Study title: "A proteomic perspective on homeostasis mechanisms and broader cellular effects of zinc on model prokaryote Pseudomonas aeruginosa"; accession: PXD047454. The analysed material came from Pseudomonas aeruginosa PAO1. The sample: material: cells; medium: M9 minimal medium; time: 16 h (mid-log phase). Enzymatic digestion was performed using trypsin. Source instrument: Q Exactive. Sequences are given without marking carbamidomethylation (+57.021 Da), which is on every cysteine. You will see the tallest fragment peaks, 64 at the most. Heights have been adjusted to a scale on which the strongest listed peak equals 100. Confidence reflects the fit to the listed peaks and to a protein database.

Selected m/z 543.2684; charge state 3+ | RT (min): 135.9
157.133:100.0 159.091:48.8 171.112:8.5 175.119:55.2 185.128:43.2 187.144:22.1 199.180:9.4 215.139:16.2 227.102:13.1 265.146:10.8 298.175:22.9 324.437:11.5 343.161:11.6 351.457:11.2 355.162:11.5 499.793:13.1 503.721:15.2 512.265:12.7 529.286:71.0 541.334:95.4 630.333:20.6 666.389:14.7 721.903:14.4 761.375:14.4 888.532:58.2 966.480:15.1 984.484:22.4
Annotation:
- 175.119: y1 +R
- 529.286: y4 +PAW
- 265.146: y4^2
- 630.333: y5 +T
- 984.484: y8 +PEQ
- 966.480: y8-H2O
- 343.161: NDI internal
- 355.162: PEQ internal
- 159.091: immonium W
Matches:
1. GMNDILPEQTPAWR: 0.90
PTMs: none
Molecular formula: C71H110N20O22S
Calculated mass: 1626.7824 Da
Bond coverage: 4 of 13
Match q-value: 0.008
Protein's organism: Pseudomonas aeruginosa